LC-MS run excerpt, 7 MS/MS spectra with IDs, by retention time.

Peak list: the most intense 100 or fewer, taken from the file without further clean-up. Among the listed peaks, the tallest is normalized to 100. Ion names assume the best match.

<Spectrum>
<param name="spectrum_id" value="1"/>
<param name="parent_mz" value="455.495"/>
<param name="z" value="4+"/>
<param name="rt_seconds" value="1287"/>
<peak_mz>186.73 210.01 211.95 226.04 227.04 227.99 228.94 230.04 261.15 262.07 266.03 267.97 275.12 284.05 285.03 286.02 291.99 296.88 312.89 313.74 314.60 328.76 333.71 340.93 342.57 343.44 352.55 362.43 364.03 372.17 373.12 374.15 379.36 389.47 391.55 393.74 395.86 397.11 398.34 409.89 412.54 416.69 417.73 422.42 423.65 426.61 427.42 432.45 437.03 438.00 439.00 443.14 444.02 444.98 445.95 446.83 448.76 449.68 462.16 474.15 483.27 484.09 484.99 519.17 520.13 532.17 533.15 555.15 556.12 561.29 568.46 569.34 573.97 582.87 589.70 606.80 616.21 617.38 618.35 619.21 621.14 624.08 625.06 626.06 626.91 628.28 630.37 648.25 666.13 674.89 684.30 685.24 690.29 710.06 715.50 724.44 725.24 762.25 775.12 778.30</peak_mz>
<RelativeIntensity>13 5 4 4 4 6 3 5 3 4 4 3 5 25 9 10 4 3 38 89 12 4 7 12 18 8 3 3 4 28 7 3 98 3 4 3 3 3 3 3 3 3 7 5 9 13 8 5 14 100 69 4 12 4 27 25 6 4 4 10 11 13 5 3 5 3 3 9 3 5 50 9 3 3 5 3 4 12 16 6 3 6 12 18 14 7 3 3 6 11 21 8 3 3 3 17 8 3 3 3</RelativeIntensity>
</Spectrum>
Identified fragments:
- y4++, 186.73
- y3, 275.12
- y4, 372.17
- y4 M+1, 373.12
- y12+++, 379.36
- b5, 555.15
- b5 M+1, 556.12
- y6 or y12++, 568.46
- b12-H2O++, 617.38
- b13++, 674.89
- b6, 684.30
- b6 M+1, 685.24
- b14++, 724.44
Top hit: KPAEEEPAAEKAPVPAGK 0.99
Intensity explained: 25%; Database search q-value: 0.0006

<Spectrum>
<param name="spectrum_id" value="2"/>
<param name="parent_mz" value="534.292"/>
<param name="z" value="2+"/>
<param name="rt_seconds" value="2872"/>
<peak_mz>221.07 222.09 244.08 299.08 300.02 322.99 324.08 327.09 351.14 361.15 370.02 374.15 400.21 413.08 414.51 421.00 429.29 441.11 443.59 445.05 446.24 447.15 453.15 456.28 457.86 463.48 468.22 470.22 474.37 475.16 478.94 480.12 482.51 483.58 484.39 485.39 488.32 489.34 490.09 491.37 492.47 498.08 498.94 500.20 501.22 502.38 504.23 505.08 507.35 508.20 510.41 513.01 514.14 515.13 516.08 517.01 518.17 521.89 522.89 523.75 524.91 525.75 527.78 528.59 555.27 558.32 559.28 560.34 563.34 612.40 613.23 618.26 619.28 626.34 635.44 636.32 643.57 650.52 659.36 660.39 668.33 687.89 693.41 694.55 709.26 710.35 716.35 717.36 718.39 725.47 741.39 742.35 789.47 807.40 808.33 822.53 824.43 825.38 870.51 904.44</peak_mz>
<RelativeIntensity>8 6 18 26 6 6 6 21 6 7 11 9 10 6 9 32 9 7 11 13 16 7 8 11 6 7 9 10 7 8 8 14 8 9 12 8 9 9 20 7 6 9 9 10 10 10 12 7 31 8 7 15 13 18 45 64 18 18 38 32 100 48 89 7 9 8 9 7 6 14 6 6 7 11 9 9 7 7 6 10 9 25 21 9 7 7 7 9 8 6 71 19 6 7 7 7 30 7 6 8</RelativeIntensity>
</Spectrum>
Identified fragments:
- y2, 244.08
- a2, 299.08
- b2, 327.09
- y4, 400.21
- parent-H2O++, 524.91
- b4, 555.27
- y6, 612.40
- y6 M+1, 613.23
- b5, 668.33
- y7, 741.39
- y7 M+1, 742.35
- b7, 824.43
- b7 M+1, 825.38
- y8, 904.44
Top hit: YYEVLGVPK 0.99
Intensity explained: 24%; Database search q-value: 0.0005

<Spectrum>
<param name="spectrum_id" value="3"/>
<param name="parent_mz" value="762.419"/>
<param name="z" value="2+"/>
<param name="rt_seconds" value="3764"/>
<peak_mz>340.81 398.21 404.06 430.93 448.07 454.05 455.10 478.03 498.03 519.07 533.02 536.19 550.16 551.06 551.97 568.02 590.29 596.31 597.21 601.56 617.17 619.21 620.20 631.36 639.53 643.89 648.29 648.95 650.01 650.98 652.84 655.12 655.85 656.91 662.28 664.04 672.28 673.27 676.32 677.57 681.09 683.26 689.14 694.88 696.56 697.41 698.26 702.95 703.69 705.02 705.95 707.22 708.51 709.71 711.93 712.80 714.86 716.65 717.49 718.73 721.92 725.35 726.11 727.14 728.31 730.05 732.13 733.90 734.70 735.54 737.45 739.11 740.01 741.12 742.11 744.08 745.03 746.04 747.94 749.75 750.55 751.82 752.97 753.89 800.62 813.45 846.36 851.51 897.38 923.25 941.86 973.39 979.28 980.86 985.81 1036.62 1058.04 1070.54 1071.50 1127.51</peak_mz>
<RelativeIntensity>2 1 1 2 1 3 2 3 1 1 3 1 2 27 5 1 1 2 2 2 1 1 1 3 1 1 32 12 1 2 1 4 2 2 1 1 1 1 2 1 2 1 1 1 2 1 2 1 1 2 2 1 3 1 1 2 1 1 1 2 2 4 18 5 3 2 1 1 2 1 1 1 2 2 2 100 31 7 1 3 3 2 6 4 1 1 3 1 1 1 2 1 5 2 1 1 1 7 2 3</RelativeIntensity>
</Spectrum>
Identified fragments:
- b5, 454.05
- b6-H2O, 533.02
- b6, 551.06
- b6 M+1, 551.97
- b7 or y13++, 648.29
- y10, 1070.54
- y10 M+1, 1071.50
- y11, 1127.51
Top hit: LDPAGPPSSTLDLLK 0.98
Intensity explained: 21%; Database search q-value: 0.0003

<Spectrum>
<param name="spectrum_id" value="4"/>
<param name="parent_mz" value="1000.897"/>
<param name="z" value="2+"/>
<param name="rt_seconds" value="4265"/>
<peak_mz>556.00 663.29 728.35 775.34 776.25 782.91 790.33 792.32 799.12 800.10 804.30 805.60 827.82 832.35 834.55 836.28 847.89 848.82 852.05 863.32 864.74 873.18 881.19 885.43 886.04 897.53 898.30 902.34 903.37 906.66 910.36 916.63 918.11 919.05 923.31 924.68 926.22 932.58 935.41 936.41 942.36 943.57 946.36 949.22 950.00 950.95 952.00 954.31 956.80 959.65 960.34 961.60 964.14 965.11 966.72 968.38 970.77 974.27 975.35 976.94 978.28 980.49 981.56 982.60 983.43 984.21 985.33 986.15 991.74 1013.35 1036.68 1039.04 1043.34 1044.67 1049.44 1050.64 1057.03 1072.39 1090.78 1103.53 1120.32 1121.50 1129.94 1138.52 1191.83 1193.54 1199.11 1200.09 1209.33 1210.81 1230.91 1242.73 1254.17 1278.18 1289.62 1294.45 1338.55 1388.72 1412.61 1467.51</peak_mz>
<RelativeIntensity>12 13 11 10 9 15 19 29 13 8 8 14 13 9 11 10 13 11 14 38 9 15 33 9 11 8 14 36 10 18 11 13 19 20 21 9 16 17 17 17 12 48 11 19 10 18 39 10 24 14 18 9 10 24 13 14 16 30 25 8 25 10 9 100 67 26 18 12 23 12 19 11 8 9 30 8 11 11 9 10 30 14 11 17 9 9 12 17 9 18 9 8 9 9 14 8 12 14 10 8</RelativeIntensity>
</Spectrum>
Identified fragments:
- y6, 663.29
- y7 or b7-H2O, 792.32
- y8, 863.32
- b8, 881.19
- y9, 978.28
- parent-H2O++, 991.74
- y10, 1049.44
- y10 M+1, 1050.64
- y11, 1120.32
- y11 M+1, 1121.50
- b11, 1138.52
- b12, 1209.33
- b13, 1338.55
- b14, 1467.51
Top hit: FDELM[Oxidation]ASAAADAEEGEEEA 0.99
Intensity explained: 17%; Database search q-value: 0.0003

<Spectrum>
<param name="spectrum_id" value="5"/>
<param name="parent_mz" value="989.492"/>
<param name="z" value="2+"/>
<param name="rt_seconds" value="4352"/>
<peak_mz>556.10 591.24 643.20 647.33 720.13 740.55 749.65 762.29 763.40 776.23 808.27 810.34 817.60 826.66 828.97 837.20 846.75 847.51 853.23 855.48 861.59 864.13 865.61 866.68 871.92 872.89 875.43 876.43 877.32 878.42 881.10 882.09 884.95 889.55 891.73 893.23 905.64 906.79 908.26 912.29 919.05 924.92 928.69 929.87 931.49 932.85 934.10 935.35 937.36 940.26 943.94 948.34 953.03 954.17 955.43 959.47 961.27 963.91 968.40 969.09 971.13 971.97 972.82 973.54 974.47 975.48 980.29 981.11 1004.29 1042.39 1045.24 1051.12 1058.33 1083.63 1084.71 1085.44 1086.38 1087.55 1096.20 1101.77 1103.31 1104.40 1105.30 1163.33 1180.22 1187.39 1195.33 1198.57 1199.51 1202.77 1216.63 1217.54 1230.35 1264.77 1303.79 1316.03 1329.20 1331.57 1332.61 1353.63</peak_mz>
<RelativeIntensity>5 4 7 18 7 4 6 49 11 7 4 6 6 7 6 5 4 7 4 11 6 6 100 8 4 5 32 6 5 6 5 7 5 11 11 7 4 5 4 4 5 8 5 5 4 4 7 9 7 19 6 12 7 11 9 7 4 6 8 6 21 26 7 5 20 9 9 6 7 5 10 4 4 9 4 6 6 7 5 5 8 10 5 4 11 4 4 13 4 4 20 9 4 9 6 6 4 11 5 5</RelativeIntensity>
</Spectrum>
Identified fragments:
- y6, 647.33
- y7, 762.29
- y7 M+1, 763.40
- b7, 776.23
- y16++, 865.61
- y8, 875.43
- y8 M+1, 876.43
- y9, 974.47
- y9 M+1, 975.48
- parent-H2O++, 980.29
- b10-H2O, 1085.44
- y10, 1087.55
- b11-H2O, 1198.57
- b11-H2O M+1, 1199.51
- b11, 1216.63
- b11 M+1, 1217.54
- b12, 1331.57
- b12 M+1, 1332.61
Top hit: FTPVDDTDLVIDPNFAAK 0.90
Intensity explained: 38%; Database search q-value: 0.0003

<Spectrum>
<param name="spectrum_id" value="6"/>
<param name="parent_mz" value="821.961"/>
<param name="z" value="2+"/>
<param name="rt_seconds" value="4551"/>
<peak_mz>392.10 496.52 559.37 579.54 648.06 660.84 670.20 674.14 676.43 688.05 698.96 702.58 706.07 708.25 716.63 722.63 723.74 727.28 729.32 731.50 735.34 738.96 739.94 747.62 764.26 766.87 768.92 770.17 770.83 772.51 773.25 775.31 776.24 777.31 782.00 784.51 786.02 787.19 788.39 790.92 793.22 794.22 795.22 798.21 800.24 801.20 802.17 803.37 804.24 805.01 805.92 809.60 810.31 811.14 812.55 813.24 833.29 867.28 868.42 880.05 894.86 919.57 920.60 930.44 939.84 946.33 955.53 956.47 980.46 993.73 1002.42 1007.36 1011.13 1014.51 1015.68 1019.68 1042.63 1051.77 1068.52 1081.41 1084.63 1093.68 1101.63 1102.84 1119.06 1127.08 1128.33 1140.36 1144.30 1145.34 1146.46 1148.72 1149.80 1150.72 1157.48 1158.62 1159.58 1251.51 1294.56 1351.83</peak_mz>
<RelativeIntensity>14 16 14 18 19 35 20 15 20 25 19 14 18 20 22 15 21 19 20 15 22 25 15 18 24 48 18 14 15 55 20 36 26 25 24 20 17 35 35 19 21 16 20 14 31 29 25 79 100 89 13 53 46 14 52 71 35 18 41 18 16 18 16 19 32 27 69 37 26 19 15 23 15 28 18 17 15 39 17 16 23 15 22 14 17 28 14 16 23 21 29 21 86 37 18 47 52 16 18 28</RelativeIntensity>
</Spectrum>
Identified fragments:
- y5, 559.37
- y12++, 648.06
- b6-H2O, 670.20
- b7, 775.31
- parent-H2O++, 813.24
- y8, 868.42
- y9, 955.53
- y9 M+1, 956.47
- y10, 1068.52
- b10, 1084.63
- y12, 1294.56
- y13, 1351.83
Top hit: YQGPEISPLVGILTR 0.85
Intensity explained: 15%

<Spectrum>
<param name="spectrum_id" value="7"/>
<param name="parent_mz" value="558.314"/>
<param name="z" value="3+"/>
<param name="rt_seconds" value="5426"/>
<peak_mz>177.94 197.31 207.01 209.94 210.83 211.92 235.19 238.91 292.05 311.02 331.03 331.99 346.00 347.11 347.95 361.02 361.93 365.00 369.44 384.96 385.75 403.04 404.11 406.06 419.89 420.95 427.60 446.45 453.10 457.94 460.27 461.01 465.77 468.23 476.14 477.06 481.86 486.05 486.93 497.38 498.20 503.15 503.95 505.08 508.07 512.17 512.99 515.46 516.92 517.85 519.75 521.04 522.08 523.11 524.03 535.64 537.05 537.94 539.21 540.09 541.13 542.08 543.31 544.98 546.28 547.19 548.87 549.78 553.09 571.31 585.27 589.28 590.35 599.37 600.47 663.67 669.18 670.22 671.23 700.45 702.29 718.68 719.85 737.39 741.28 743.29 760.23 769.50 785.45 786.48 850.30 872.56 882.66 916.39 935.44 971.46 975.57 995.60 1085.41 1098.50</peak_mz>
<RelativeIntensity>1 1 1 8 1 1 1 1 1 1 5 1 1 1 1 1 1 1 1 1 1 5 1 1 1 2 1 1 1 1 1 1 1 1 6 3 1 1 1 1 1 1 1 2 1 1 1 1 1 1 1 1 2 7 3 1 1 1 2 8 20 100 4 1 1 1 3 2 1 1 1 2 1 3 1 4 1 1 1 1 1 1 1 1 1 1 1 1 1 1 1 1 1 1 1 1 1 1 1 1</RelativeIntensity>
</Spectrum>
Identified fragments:
- y4, 476.14
- y5, 589.28
- y5 M+1, 590.35
- b11++, 599.37
- y12++, 663.67
Top hit: AYIPQAVEVLLDSVR 0.90
Intensity explained: 7%; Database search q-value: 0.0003

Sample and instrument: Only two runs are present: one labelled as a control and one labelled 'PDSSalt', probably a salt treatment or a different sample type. Proteolytic enzyme: trypsin. The fragmentation method was CID. The fragment scans are low resolution (about ±0.5 m/z).